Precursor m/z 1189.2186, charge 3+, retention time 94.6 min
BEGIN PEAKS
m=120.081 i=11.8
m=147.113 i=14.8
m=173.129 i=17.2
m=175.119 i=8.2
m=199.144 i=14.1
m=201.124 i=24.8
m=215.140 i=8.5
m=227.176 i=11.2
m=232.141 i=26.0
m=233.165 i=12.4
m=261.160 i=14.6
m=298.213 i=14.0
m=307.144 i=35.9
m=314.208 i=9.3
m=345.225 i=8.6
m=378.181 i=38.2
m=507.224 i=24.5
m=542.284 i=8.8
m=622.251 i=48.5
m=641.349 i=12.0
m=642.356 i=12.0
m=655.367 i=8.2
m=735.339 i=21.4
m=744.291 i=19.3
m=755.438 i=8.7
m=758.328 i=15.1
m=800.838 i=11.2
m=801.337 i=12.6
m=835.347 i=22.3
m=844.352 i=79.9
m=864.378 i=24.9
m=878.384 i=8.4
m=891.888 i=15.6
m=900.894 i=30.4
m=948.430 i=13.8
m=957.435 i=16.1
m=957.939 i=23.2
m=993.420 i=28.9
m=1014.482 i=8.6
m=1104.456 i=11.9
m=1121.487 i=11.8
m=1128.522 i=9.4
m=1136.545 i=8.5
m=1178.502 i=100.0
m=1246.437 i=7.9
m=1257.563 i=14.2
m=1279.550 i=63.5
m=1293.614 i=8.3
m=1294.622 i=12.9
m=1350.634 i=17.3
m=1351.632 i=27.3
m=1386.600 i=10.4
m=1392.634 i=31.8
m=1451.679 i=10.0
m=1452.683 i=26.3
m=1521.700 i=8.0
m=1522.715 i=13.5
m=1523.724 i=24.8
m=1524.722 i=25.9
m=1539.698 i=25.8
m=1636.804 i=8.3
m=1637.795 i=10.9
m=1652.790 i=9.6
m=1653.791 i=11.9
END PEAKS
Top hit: TVIQIHM(ox)C(cam)EEEEGDLLLFLTGQEEIDEAC(cam)K
Probability: 0.99
Could also be: none
Modified residues: oxidation on M7, carbamidomethylation on C8 and carbamidomethylation on C29 | Formula: C151H241N37O56S3 | Calculated monoisotopic mass: 3564.6310 Da | Precursor error: +0.8 ppm | Species: Homo sapiens | Stretches of unproven order: T1-V2, Q4-E9, G13-D14
Marked peaks: y_10 (1178.502); b_14++ (844.352); y_11 (1279.550); y_5 (622.251); y_3 (378.181); y_2 (307.144); y_12 (1392.634); b_15++ (900.894); y_8 (993.420); b_23++ (1351.632); y_13-H2O 3rd isotope (1524.722); y_13 (1539.698); y_7 (864.378); y_13-H2O 2nd isotope (1523.724); b_2 (201.124); y_4 (507.224); b_16++ isotope (957.939); b_14-H2O++ (835.347); y_6 (735.339); a_2 (173.129); b_16++ (957.435); b_15-H2O++ (891.888); b_12++ (758.328); y_1 (147.113); int(LF) (261.160); b_10 (1257.563); b_16-H2O++ (948.430); y_13-H2O isotope (1522.715); int(LF-CO) (233.165); y_9-NH3 (1104.456); y_14 isotope (1653.791); imm(F) (120.081); y_9 (1121.487); int(LL) (227.176); b_11 (1386.600); y_14 (1652.790); b_9 (1128.522); b_3 (314.208); int(LT) (215.140); y_13-H2O (1521.700)

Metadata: This sample is of Homo sapiens origin. Sample details: material: saliva; clinical group: healthy; fraction: 1. The digest was prepared with trypsin. The spectra were recorded with HCD fragmentation.